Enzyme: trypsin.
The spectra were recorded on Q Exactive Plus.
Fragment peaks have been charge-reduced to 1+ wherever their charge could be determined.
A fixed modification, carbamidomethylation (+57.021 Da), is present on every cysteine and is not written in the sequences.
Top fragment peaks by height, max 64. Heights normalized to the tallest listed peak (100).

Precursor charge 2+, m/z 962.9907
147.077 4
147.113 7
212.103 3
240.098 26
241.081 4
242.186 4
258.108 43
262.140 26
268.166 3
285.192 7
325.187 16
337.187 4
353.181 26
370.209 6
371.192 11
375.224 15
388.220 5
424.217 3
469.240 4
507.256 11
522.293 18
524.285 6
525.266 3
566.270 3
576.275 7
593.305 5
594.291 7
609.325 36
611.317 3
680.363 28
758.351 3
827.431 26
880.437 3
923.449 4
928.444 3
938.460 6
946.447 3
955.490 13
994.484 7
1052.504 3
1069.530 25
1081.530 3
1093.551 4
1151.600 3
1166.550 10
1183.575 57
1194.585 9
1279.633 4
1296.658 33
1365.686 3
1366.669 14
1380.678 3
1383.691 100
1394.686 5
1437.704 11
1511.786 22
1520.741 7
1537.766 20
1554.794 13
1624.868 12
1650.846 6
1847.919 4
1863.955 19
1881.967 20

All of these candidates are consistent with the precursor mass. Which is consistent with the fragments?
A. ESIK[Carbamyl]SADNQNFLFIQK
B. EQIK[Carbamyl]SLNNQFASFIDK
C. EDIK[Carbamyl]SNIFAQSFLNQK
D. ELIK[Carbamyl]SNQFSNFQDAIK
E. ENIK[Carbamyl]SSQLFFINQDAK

Best fit: B

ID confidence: 90%
Interpreted peaks: 147.113 y1, 240.098 b2-H2O, 241.081 b2-NH3, 258.108 b2, 262.140 y2, 285.192 int(IK[Carbamyl]), 353.181 b3-H2O, 371.192 b3, 375.224 y3, 469.240 y8-H2O++, 522.293 y4, 524.285 b4-H2O, 525.266 b4-NH3, 609.325 y5, 611.317 b5-H2O, 680.363 y6, 827.431 y7, 938.460 y8-NH3, 955.490 y8, 1052.504 y9-NH3, 1069.530 y9, 1081.530 b9-NH3, 1166.550 y10-NH3, 1183.575 y10, 1279.633 y11-NH3, 1296.658 y11, 1365.686 y12-H2O, 1366.669 y12-NH3, 1383.691 y12, 1537.766 y13-NH3, 1554.794 y13, 1650.846 y14-NH3